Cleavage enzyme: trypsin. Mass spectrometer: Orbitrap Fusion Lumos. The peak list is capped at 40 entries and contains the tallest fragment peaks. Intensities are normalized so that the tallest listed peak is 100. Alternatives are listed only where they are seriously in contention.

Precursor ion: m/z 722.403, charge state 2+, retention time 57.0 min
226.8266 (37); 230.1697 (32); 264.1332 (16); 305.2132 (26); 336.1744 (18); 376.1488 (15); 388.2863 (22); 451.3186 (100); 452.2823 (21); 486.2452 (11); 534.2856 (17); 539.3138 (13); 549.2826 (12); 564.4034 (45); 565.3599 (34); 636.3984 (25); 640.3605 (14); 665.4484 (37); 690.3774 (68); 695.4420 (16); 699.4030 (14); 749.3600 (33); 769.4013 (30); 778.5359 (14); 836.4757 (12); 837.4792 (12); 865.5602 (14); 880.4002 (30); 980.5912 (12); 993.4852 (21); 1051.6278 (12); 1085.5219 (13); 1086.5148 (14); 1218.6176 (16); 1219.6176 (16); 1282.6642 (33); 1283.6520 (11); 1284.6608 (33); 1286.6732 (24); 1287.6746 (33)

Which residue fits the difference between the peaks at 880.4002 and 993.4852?
Spacing 113.0850 -> leucine or isoleucine (L/I), residue mass 113.0841.

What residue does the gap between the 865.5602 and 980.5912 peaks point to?
The interval measures 115.0310 and matches aspartate (D), residue mass 115.0269.

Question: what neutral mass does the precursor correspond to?
Computed: 1442.791 Da. Method: (m/z − 1.00728) × 2.

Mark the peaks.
{"y1 +K[+304.2071]": 451.3186, "y2 +L": 564.4034, "y3 +T": 665.4484, "y4 +L": 778.5359, "y5 +S": 865.5602, "y6 +D": 980.5912, "y7 +A": 1051.6278, "b8": 880.4002, "b9 +L": 993.4852, "b3-NH3": 376.1488, "a2": 264.1332, "intact tag": 305.2132}

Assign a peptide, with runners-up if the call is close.
QYTADSLTLK[+304.2071] [99%]

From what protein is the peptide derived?
DNA-directed RNA polymerase subunit alpha (rpoA, Q6MJ36), residues 98 to 107.

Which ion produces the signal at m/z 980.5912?
m/z 980.5912: y6, the last 6 residues (DSLTLK), charge 1+.

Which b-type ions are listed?
b8 and b9.